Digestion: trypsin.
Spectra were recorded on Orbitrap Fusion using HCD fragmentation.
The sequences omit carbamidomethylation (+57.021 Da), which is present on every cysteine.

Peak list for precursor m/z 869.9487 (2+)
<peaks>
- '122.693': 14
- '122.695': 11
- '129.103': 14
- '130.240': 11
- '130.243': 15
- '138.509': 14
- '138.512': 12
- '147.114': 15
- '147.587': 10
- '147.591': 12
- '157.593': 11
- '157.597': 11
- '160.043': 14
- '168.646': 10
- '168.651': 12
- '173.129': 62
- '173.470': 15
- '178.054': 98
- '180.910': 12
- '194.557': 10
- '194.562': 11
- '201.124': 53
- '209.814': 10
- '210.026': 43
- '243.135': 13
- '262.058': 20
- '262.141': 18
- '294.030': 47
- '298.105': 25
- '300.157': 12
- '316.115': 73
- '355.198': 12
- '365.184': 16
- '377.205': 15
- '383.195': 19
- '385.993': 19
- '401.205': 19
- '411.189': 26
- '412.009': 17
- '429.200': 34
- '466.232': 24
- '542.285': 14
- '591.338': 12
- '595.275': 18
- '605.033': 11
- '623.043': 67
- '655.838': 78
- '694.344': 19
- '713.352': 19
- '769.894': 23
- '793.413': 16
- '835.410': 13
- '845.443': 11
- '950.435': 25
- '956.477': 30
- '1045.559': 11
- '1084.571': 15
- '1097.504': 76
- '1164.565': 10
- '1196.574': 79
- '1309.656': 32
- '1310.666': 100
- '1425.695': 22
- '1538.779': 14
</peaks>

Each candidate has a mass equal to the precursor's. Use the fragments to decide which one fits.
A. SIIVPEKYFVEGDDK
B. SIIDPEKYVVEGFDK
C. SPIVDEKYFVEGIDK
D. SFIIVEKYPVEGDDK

The answer is SIIDPEKYVVEGFDK, option B.

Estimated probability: 0.99
Labelled peaks:
- y1-H2O, 129.103
- y1, 147.114
- a2, 173.129
- b2, 201.124
- y2, 262.141
- int PEK, 355.198
- y4, 466.232
- y5, 595.275
- y11^2, 655.838
- y6, 694.344
- y12^2, 713.352
- y13^2, 769.894
- y7, 793.413
- y8, 956.477
- b9, 1045.559
- y9, 1084.571
- y11, 1310.666
- y12, 1425.695
- y13, 1538.779